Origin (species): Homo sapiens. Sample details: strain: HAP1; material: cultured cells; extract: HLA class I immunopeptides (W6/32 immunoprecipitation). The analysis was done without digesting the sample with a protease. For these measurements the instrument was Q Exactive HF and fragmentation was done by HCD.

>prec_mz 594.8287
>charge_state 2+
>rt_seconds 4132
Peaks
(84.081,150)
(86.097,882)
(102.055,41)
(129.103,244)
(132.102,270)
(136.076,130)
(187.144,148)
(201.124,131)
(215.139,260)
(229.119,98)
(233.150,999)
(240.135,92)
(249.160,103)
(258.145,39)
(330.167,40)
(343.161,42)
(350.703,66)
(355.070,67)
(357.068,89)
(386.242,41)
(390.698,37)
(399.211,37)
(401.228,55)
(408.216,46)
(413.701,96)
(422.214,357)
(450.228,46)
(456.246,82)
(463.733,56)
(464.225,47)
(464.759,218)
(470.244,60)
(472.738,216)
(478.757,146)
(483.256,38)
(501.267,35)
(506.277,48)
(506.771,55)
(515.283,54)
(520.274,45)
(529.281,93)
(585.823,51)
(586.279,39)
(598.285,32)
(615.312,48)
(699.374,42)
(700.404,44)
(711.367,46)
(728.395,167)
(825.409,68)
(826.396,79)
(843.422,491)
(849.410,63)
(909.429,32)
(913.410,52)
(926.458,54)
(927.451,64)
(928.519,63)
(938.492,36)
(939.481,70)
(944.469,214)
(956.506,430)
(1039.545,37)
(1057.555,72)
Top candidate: KEKDNIDITL 99%
Calculated mass: 1187.6398 Da | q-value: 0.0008 | Observed mass: 1187.643 Da
Labelled peaks: [(132.102, "y1"), (233.150, "y2"), (258.145, "b2"), (386.242, "b3"), (501.267, "b4"), (615.312, "b5"), (728.395, "b6"), (843.422, "b7"), (422.214, "b7++"), (956.506, "b8"), (478.757, "b8++"), (1057.555, "b9"), (529.281, "b9++"), (215.139, "y2-H2O"), (240.135, "b2-H2O"), (483.256, "b4-H2O"), (598.285, "b5-NH3"), (711.367, "b6-NH3"), (825.409, "b7-H2O"), (826.396, "b7-NH3"), (413.701, "b7-NH3++"), (938.492, "b8-H2O"), (939.481, "b8-NH3"), (470.244, "b8-NH3++"), (1039.545, "b9-H2O"), (520.274, "b9-H2O++"), (700.404, "a6"), (585.823, "p-H2O++"), (201.124, "internal ID-CO"), (229.119, "internal ID"), (330.167, "internal DIT"), (343.161, "internal DNI"), (456.246, "internal NIDI"), (84.081, "immonium K-NH3"), (86.097, "immonium L/I"), (102.055, "immonium E")]